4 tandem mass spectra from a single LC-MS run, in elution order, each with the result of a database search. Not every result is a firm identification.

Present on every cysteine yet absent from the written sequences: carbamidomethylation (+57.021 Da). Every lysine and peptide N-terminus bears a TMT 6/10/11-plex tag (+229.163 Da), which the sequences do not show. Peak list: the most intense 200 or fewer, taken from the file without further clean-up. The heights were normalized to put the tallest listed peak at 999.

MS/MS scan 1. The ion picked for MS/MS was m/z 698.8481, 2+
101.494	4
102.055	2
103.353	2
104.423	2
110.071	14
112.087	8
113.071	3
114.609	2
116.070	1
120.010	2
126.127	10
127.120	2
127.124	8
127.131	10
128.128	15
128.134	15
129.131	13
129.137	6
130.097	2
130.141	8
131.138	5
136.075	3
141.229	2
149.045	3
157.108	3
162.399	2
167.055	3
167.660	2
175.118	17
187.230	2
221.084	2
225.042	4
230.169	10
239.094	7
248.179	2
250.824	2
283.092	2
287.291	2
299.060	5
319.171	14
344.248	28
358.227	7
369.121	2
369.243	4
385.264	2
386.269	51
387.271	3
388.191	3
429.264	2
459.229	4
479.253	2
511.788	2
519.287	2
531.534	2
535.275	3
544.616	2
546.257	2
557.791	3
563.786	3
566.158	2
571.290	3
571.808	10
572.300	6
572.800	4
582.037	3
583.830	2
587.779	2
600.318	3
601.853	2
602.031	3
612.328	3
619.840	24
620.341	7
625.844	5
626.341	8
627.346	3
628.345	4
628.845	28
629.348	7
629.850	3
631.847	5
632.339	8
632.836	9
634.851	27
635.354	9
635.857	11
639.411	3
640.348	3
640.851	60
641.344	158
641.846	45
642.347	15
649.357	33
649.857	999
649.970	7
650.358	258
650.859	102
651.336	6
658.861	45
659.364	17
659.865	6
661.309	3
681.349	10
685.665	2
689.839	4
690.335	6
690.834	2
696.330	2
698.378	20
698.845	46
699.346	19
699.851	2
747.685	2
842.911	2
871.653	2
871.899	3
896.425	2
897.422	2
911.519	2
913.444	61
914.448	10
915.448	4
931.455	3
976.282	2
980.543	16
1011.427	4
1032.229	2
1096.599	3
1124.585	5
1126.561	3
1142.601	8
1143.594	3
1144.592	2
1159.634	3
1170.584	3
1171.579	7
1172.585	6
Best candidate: RPGVNSAS[Phospho]GSR, probability 0.45; or RPGVNS[Phospho]ASGSR, probability 0.40
The peaks do not settle the modification site.
From protein: Uncharacterized protein acin1a isoform X1 (acin1a, A0A8M2BIJ9)
Organism: Danio rerio
Peak labels, taking the likeliest candidate: y1 (175.118), y3 (319.171), y10 (1011.427), b1 (386.269), b4 (639.411), b7 (911.519), y1-H2O (157.108), y4-H3PO4 (388.191), y5-H3PO4 (459.229), y6-H3PO4 (546.257), y10-H3PO4 (913.444), b8-H3PO4 (980.543), b9-H3PO4^2+ (519.287), b10-H3PO4 (1124.585), parent-H3PO4^2+ (649.857), parent-H2O^2+ (689.839), parent-NH3^2+ (690.335), parent^2+ (698.845), immonium R-NH3 (112.087), tag ion (230.169), tag reporter (126.127), tag reporter (127.120), tag reporter (127.124), tag reporter (127.131), tag reporter (128.128), tag reporter (128.134), tag reporter (129.131), tag reporter (129.137), tag reporter (130.141), tag reporter (131.138), b1 iso1 (387.271), parent-H3PO4^2+ iso1 (650.358), parent-H3PO4^2+ iso2 (650.859), parent-NH3^2+ iso1 (690.834), parent^2+ iso1 (699.346), parent^2+ iso2 (699.851), y10-H3PO4 iso1 (914.448), y10-H3PO4 iso2 (915.448)

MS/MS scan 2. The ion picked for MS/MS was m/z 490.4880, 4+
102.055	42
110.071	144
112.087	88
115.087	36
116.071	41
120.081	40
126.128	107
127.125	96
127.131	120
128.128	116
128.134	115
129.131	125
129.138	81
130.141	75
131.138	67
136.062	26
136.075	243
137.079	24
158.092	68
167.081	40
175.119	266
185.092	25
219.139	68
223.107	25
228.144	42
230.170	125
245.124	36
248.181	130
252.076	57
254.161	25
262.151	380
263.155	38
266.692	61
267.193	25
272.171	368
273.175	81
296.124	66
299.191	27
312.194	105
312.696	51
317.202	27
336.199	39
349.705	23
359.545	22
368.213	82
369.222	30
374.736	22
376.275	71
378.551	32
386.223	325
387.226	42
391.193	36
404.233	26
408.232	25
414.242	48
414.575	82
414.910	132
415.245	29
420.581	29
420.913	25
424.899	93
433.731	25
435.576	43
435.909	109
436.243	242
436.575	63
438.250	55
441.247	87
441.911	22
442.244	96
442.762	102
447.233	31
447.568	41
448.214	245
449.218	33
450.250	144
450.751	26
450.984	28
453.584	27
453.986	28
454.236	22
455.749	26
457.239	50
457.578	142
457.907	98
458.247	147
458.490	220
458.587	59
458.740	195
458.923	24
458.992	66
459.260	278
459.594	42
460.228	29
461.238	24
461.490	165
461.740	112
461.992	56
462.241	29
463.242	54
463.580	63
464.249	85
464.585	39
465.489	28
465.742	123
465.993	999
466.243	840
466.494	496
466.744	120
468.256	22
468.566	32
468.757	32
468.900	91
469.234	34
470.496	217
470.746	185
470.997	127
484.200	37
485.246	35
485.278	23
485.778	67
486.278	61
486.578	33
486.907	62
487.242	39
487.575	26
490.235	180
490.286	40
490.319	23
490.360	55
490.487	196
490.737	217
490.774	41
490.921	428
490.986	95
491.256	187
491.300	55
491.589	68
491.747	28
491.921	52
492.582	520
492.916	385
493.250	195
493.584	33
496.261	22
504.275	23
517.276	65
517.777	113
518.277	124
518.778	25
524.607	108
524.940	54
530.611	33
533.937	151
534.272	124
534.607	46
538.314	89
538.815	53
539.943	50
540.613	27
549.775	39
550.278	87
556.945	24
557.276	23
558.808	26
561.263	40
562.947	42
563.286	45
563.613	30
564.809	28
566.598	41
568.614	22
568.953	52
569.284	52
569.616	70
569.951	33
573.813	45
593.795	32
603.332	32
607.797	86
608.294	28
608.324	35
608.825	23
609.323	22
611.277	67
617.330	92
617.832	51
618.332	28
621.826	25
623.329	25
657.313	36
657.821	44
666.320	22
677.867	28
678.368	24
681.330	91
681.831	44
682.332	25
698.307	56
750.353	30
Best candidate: SS[Phospho]PPRRPSSSYGESR, probability 0.65; or S[Phospho]SPPRRPSSSYGESR, probability 0.30
The peaks do not settle the modification site.
From protein: Nuclear receptor coactivator 5 isoform X1 (ncoa5, A0A8M2BDI8)
Organism: Danio rerio
Peak labels, taking the likeliest candidate: y1 (175.119), y2 (262.151), y3 (391.193), y4 (448.214), y5 (611.277), y6 (698.307), y12^3+ (460.228), y13^3+ (492.582), b1 (317.202), b2 (484.200), b13^3+ (566.598), y1-NH3 (158.092), y2-NH3 (245.124), y12-NH3^2+ (681.330), b2-H3PO4 (386.223), b10-NH3^2+ (666.320), parent-H3PO4^4+ (465.993), parent^4+ (490.487), immonium E (102.055), immonium R-NH3 (112.087), immonium Y (136.075), tag ion (230.170), tag reporter (126.128), tag reporter (127.125), tag reporter (127.131), tag reporter (128.128), tag reporter (128.134), tag reporter (129.131), tag reporter (129.138), tag reporter (130.141), tag reporter (131.138), immonium Y iso1 (137.079), y2 iso1 (263.155), b2-H3PO4 iso1 (387.226), y4 iso1 (449.218), parent-H3PO4^4+ iso1 (466.243), parent-H3PO4^4+ iso2 (466.494), parent-H3PO4^4+ iso3 (466.744), parent^4+ iso1 (490.737), parent^4+ iso2 (490.986), y13^3+ iso1 (492.916), y13^3+ iso2 (493.250), y13^3+ iso3 (493.584), y12-NH3^2+ iso1 (681.831), y12-NH3^2+ iso2 (682.332)

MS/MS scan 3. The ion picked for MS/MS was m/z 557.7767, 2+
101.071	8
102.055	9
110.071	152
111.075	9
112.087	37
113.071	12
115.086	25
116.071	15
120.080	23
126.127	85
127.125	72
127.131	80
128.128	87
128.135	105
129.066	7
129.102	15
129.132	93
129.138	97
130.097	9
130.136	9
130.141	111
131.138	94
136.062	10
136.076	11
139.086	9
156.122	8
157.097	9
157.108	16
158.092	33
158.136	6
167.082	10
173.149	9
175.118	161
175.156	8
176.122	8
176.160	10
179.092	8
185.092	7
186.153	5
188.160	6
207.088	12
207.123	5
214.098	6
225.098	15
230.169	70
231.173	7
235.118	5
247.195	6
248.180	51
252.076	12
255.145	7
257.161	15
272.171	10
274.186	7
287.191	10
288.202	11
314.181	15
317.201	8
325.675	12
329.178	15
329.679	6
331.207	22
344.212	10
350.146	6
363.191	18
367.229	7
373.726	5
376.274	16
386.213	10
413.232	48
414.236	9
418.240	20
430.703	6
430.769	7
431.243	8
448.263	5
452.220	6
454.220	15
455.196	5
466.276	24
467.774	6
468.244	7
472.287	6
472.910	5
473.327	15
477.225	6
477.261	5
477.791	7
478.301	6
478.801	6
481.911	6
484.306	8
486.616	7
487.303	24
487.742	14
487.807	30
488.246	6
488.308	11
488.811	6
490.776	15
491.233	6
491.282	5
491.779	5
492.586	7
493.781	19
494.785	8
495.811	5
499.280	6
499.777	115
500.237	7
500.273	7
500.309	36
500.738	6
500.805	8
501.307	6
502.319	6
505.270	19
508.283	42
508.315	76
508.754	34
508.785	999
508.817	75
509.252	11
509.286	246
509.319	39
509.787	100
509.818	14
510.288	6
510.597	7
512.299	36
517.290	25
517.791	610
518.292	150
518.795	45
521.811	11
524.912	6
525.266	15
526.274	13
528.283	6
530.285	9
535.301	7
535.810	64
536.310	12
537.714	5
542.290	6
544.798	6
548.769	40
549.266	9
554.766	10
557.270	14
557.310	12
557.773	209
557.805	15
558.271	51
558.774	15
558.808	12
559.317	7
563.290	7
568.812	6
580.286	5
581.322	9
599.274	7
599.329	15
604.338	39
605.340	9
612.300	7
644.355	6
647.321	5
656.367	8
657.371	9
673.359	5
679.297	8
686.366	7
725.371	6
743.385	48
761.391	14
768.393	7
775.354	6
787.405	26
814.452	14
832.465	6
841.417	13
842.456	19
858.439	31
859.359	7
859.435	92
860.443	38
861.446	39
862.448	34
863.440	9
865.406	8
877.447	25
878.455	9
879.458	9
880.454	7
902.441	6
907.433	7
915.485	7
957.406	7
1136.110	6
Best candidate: GGS[Phospho]VSSGVR, probability 0.99
From protein: P2R1A-PPP2R2A-interacting phosphatase regulator 1 (LOC101883815, A0A8M3AWQ6)
Organism: Danio rerio
Order not shown by the fragments: none
Peak labels: y1 (175.118), y2 (274.186), y3 (331.207), y4 (418.240), y5 (505.270), y6 (604.338), b1 (287.191), b2 (344.212), y1-H2O (157.108), y1-NH3 (158.092), y2-NH3 (257.161), y3-NH3 (314.181), y7-H3PO4 (673.359), b3-H3PO4 (413.232), b4-H3PO4 (512.299), b5-H3PO4 (599.329), b5-H2O (679.297), b6-H3PO4 (686.366), b7-H3PO4 (743.385), b8-H3PO4 (842.456), parent-H3PO4^2+ (508.785), parent-H2O^2+ (548.769), parent^2+ (557.773), internal GV-CO (129.102), internal GV (157.097), immonium R-NH3 (112.087), tag ion (230.169), tag reporter (126.127), tag reporter (127.125), tag reporter (127.131), tag reporter (128.128), tag reporter (128.135), tag reporter (129.132), tag reporter (129.138), tag reporter (130.136), tag reporter (130.141), tag reporter (131.138), y1 iso1 (176.122), tag ion iso1 (231.173), b3-H3PO4 iso1 (414.236), parent-H3PO4^2+ iso1 (509.286), parent-H3PO4^2+ iso2 (509.787), parent-H3PO4^2+ iso3 (510.288), parent-H2O^2+ iso1 (549.266), parent^2+ iso1 (558.271), parent^2+ iso2 (558.774), y6 iso1 (605.340)

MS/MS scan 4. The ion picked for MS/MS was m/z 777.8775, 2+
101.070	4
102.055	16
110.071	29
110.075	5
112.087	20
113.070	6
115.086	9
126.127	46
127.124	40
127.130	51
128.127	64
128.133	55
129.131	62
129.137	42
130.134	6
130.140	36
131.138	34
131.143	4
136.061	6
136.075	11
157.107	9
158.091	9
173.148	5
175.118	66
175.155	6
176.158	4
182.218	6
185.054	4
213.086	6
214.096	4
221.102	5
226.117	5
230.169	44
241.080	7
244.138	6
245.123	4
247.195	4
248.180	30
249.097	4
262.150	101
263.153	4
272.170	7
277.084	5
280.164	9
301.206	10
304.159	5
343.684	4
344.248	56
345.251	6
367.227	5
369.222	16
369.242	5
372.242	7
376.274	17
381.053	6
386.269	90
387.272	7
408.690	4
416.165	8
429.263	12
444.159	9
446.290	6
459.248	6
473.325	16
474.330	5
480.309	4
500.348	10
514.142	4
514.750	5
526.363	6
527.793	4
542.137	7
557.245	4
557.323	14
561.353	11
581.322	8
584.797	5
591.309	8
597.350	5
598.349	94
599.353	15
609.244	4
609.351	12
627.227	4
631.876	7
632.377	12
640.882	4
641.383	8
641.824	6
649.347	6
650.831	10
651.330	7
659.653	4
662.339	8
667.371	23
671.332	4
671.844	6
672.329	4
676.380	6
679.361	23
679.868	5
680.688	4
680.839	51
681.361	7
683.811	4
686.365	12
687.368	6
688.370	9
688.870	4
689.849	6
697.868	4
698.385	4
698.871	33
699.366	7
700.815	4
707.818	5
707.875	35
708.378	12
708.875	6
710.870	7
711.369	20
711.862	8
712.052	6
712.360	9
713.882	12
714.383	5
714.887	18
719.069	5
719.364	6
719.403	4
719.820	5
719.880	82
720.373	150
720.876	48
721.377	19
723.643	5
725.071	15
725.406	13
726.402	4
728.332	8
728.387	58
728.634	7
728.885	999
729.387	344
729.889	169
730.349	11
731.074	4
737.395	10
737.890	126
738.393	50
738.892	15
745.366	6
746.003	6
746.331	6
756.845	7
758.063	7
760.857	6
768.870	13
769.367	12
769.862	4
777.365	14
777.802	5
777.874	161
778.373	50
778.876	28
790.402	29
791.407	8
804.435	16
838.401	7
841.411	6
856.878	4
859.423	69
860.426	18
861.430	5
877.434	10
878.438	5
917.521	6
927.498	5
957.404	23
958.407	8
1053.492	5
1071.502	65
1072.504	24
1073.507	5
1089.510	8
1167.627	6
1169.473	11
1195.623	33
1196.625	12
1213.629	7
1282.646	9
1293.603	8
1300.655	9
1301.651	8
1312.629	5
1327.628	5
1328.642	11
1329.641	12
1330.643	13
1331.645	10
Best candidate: RPDS[Phospho]AGASLESR, probability 0.85; or something else, probability 0.15
From protein: Protein KHNYN isoform X1 (khnyn, A0ACD6B6D1)
Organism: Danio rerio
Order not shown by the fragments: P2-D3, S8-E10
Peak labels: y1 (175.118), y2 (262.150), y5 (591.309), y6 (662.339), y7 (719.364), y8 (790.402), y9 (957.404), y11 (1169.473), b1 (386.269), b3 (598.349), b10 (1293.603), y1-H2O (157.107), y1-NH3 (158.091), y2-H2O (244.138), y2-NH3 (245.123), y9-H3PO4 (859.423), y11-H3PO4 (1071.502), b3-NH3 (581.322), b4-H3PO4 (667.371), b10-H3PO4 (1195.623), b11-H3PO4 (1282.646), parent-H3PO4^2+ (728.885), parent-H2O^2+ (768.870), parent^2+ (777.874), internal PD (213.086), immonium E (102.055), immonium R-NH3 (112.087), tag ion (230.169), tag reporter (126.127), tag reporter (127.124), tag reporter (127.130), tag reporter (128.127), tag reporter (128.133), tag reporter (129.131), tag reporter (129.137), tag reporter (130.134), tag reporter (130.140), tag reporter (131.138), tag reporter (131.143), y2 iso1 (263.153), b1 iso1 (387.272), b3 iso1 (599.353), parent-H3PO4^2+ iso1 (729.387), parent-H3PO4^2+ iso2 (729.889), parent-H2O^2+ iso1 (769.367), parent-H2O^2+ iso2 (769.862), parent^2+ iso1 (778.373), parent^2+ iso2 (778.876), y8 iso1 (791.407), y9-H3PO4 iso1 (860.426), y9-H3PO4 iso2 (861.430), y9 iso1 (958.407), y11-H3PO4 iso1 (1072.504), y11-H3PO4 iso2 (1073.507), b10-H3PO4 iso1 (1196.625)

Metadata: The sample under study is from Danio rerio. Liver lysis in 8 M urea, trypsin digestion, TMT labelling and pooling, high-pH reverse-phase fractionation into 6 fractions, IMAC phosphopeptide enrichment; nanoLC (EASY-nLC 1000) Q Exactive Plus DDA, HCD. Recorded for this sample: material: liver; extract: IMAC phosphopeptide enrichment; tmt mix: wild type and elovl6 knockout livers. Proteins were cut into peptides with trypsin. These are HCD spectra acquired on Q Exactive Plus.